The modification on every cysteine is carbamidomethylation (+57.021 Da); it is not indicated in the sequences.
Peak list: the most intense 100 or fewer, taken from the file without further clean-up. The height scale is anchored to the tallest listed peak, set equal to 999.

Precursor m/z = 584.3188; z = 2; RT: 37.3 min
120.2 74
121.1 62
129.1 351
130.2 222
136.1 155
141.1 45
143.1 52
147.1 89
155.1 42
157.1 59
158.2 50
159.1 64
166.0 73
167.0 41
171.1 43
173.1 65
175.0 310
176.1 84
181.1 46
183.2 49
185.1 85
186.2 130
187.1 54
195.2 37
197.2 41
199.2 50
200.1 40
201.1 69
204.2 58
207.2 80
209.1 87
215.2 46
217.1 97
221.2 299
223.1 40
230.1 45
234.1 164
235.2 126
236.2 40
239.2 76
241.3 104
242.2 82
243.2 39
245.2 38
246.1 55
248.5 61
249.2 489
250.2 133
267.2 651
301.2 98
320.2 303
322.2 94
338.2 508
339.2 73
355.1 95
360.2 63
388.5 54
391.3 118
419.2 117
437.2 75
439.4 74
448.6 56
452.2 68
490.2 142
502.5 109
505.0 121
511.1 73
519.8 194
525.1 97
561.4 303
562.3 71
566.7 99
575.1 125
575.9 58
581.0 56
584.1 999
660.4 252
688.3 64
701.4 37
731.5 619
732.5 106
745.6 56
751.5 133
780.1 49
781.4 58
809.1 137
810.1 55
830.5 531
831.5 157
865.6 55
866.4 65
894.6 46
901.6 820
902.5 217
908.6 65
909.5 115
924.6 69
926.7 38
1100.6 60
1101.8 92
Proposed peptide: EHAVAVALAMR
Posterior probability: 99%
PTMs: none
Theoretical neutral mass: 1166.6230 Da
Precursor error: +0.0 ppm
Matched intensity: 45%
Source protein: Adenylosuccinate lyase (purB, A0R4I6)
Protein positions: 395-405
Organism: Mycolicibacterium smegmatis
Observed mass: 1166.623 Da
Stretches of unproven order: L8-M10
Peak labels:
  157.1 y1-H2O
  175.0 y1
  239.2 a2
  249.2 b2-H2O
  267.2 b2
  320.2 b3-H2O
  338.2 b3
  360.2 y3-NH3
  419.2 b4-H2O
  437.2 b4
  490.2 y4
  519.8 y10^2
  561.4 y5
  562.3 y5 isotope
  660.4 y6
  731.5 y7
  732.5 y7 isotope
  830.5 y8
  831.5 y8 isotope
  901.6 y9
  902.5 y9 isotope

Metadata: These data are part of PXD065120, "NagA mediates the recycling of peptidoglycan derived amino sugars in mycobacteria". Organism: Mycolicibacterium smegmatis. Sample conditions: material: whole cells; medium: Middlebrook 7H9; time: mid-exponential phase (OD600 0.8); genotype: wild type. Peptides were produced with trypsin as the protease. Spectrometer: Orbitrap Fusion. The fragment scans are low resolution (about ±0.5 m/z).